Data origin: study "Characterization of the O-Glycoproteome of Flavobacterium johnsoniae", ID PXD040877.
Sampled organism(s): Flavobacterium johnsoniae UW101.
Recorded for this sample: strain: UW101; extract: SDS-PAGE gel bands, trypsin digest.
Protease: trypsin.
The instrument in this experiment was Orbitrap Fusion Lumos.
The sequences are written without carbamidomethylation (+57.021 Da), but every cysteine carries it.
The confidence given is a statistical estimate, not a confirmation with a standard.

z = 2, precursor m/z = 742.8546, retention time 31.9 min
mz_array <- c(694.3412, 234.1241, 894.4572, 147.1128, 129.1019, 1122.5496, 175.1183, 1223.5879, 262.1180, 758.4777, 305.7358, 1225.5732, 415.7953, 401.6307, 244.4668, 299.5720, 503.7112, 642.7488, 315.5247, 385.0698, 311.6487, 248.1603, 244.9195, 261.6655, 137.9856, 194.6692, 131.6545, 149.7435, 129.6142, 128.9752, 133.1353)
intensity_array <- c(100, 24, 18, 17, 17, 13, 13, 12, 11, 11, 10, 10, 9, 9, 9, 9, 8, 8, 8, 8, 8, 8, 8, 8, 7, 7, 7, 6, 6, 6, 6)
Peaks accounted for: 129.1019 y1-H2O, 147.1128 y1, 234.1241 a2, 248.1603 y2, 262.1180 b2, 694.3412 y6, 894.4572 y8, 1122.5496 y10, 1223.5879 y11
First choice: NFTNNSIPSDFTK, probability 0.99
PTMs: none | Molecular formula: C65H97N17O23 | Theoretical neutral mass: 1483.6943 Da | Matched intensity: 55% | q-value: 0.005 | Cleavage: one end was not made by the enzyme | Order not shown by the fragments: N1-F2, S6-I7, P8-F11